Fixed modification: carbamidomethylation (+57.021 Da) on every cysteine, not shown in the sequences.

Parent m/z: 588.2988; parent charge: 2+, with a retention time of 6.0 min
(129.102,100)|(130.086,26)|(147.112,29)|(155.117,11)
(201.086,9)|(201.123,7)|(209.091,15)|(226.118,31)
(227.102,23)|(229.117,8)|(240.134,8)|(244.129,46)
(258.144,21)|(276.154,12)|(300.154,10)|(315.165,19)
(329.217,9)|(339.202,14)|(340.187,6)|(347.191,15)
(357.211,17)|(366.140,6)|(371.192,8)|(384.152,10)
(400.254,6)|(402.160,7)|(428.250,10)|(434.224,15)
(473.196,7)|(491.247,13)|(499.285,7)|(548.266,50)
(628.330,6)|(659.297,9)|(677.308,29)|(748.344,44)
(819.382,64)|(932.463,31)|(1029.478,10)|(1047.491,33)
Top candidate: KDIAAEGGSAEK (99%)
Elemental formula: C48H82N14O20
Monoisotopic mass: 1174.5830 Da
Matched intensity: 90%
Cleavages seen: 11 of 11
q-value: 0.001
Neutral mass: 1174.583 Da
Peptide ends: one end was not made by the enzyme
Matched peaks:
(129.102,100) y1-H2O|(130.086,26) y1-NH3|(147.112,29) y1|(155.117,11) ?
(201.086,9) int. AE|(201.123,7) int. DI-CO|(209.091,15) ?|(226.118,31) b2-H2O
(227.102,23) b2-NH3|(229.117,8) int. DI|(240.134,8) ?|(244.129,46) b2
(258.144,21) y2-H2O|(276.154,12) y2|(300.154,10) int. DIA|(315.165,19) ?
(329.217,9) a3|(339.202,14) b3-H2O|(340.187,6) b3-NH3|(347.191,15) y3
(357.211,17) b3|(366.140,6) ?|(371.192,8) int. DIAA|(384.152,10) ?
(400.254,6) a4|(402.160,7) ?|(428.250,10) b4|(434.224,15) y4
(473.196,7) ?|(491.247,13) y5|(499.285,7) b5|(548.266,50) y6
(628.330,6) b6|(659.297,9) y7-H2O|(677.308,29) y7|(748.344,44) y8
(819.382,64) y9|(932.463,31) y10|(1029.478,10) b11|(1047.491,33) y11

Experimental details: Species of origin: Arabidopsis thaliana. Digestion: trypsin. Fragmentation by HCD; spectra measured on Q Exactive HF.